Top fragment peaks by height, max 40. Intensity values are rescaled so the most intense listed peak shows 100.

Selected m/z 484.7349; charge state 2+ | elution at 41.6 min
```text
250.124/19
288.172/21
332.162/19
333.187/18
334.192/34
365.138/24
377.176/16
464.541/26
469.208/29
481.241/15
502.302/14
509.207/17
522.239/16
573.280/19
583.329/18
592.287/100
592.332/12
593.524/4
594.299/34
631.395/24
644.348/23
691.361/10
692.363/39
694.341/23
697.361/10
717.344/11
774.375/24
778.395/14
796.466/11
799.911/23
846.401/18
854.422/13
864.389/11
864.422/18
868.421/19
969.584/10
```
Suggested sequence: NYVC[+57.0215]VWK
Reliability: 98%
Modified residues: carbamidomethylation on C4; Formula: C45H65N11O11S; Mass error: -3.4 ppm; Cleavages seen: 4 of 6; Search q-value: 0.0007; Protein match: Thioredoxin-related protein (SAMN05444388_11575, A0A1M5V0N9); Position in protein: 75-81; Taxon: Flavobacterium johnsoniae; Observed mass: 967.455 Da
Fragment matches:
```text
250.124/19 unknown
288.172/21 unknown
332.162/19 unknown
333.187/18 y2
334.192/34 unknown
365.138/24 unknown
377.176/16 b3
464.541/26 unknown
469.208/29 unknown
481.241/15 unknown
502.302/14 unknown
509.207/17 unknown
522.239/16 unknown
573.280/19 unknown
583.329/18 unknown
592.287/100 y4
592.332/12 unknown
593.524/4 unknown
594.299/34 unknown
631.395/24 unknown
644.348/23 unknown
691.361/10 y5
692.363/39 unknown
694.341/23 unknown
697.361/10 unknown
717.344/11 unknown
774.375/24 unknown
778.395/14 unknown
796.466/11 unknown
799.911/23 unknown
846.401/18 unknown
854.422/13 y6
864.389/11 unknown
864.422/18 unknown
868.421/19 unknown
969.584/10 unknown
```

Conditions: Sample origin: Flavobacterium johnsoniae. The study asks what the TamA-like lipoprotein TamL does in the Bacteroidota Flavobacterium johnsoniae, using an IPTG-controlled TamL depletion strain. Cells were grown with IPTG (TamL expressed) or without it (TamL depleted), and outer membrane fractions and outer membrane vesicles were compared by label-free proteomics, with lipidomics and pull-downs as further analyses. The sample: medium: CYE medium. The enzyme used for digestion was trypsin. Run on timsTOF Pro.